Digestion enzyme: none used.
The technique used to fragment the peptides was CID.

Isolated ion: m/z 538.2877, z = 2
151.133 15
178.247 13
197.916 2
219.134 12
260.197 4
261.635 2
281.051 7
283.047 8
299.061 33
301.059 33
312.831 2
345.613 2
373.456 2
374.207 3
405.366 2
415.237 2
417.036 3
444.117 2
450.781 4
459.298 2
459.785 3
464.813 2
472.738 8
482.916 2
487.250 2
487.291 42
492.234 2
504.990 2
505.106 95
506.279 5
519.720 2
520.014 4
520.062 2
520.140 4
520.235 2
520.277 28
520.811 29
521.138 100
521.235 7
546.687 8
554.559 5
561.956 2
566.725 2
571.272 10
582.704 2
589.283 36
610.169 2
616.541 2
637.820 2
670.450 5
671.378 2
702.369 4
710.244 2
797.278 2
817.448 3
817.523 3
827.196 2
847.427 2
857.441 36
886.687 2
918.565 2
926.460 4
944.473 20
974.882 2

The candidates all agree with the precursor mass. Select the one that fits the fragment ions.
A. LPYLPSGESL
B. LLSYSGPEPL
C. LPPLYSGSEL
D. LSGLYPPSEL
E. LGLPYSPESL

Answer: A (LPYLPSGESL).

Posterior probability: 0.99
Annotation: 219.13 -> y2, 374.21 -> b3, 459.30 -> a4, 487.29 -> b4, 492.23 -> y5, 571.27 -> y6-H2O, 589.28 -> y6, 671.38 -> b6, 702.37 -> y7, 847.43 -> y8-H2O, 857.44 -> b8, 926.46 -> b9-H2O, 944.47 -> b9